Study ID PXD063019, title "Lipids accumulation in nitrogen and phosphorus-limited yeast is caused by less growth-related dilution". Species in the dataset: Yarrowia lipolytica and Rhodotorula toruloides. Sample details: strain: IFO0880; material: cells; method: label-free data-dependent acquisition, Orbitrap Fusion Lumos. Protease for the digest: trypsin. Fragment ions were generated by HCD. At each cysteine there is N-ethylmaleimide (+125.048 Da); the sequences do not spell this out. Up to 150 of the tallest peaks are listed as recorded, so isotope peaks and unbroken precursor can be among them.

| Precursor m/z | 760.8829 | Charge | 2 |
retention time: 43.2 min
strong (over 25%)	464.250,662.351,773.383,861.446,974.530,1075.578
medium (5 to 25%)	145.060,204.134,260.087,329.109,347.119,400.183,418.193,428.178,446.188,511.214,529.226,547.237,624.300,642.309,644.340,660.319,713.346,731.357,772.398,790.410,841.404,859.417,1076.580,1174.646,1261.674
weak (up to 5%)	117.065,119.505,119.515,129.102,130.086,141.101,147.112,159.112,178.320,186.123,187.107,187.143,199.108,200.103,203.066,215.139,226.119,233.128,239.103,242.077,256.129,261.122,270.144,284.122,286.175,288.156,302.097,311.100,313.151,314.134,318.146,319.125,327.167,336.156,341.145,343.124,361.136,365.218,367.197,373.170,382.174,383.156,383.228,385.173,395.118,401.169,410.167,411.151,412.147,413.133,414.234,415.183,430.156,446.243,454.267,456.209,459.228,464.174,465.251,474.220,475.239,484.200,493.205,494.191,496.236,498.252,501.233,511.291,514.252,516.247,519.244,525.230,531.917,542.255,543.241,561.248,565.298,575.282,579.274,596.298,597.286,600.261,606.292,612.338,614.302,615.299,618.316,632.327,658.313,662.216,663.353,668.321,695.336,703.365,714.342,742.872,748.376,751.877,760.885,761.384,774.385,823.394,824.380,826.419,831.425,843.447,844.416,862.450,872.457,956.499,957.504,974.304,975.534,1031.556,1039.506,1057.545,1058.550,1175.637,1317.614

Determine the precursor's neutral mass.
It is 1519.751 Da, since (m/z − 1.00728) × 2 gives that value.

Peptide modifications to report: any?
No modification to report.

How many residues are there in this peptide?
A total of 15 residues.

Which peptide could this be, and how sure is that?
SGDSVTLAQPTPYGK, probability 0.99

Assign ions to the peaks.
147.11 -> y1 | 204.13 -> y2 | 367.20 -> y3 | 464.25 -> y4 | 565.30 -> y5 | 662.35 -> y6 | 790.41 -> y7 | 861.45 -> y8 | 974.53 -> y9 | 1075.58 -> y10 | 1174.65 -> y11 | 1261.67 -> y12 | 145.06 -> b2 | 260.09 -> b3 | 347.12 -> b4 | 446.19 -> b5 | 547.24 -> b6 | 660.32 -> b7 | 731.36 -> b8 | 859.42 -> b9 | 129.10 -> y1-H2O | 130.09 -> y1-NH3 | 186.12 -> y2-H2O | 187.11 -> y2-NH3 | 446.24 -> y4-H2O | 644.34 -> y6-H2O | 772.40 -> y7-H2O | 773.38 -> y7-NH3 | 844.42 -> y8-NH3 | 957.50 -> y9-NH3 | 242.08 -> b3-H2O | 329.11 -> b4-H2O | 428.18 -> b5-H2O | 529.23 -> b6-H2O | 642.31 -> b7-H2O | 713.35 -> b8-H2O | 841.40 -> b9-H2O | 1039.51 -> b11-H2O | 117.07 -> a2 | 319.13 -> a4 | 418.19 -> a5 | 519.24 -> a6 | 632.33 -> a7 | 703.37 -> a8 | 831.43 -> a9 | 751.88 -> precursor-H2O^2+ | 760.89 -> precursor^2+ | 187.14 -> TL-CO internal | 199.11 -> PT internal | 200.10 -> AQ internal | 203.07 -> DS internal | 215.14 -> TL internal | 226.12 -> QP internal | 233.13 -> PY-CO internal | 261.12 -> PY internal | 270.14 -> SVT-H2O internal | 286.18 -> TLA internal | 288.16 -> SVT internal | 318.15 -> PYG internal | 327.17 -> QPT internal | 414.23 -> TLAQ internal | 516.25 -> PTPYG internal | 465.25 -> y4 13C | 663.35 -> y6 13C | 761.38 -> precursor^2+ 13C | 774.39 -> y7-NH3 13C | 862.45 -> y8 13C | 975.53 -> y9 13C | 1076.58 -> y10 13C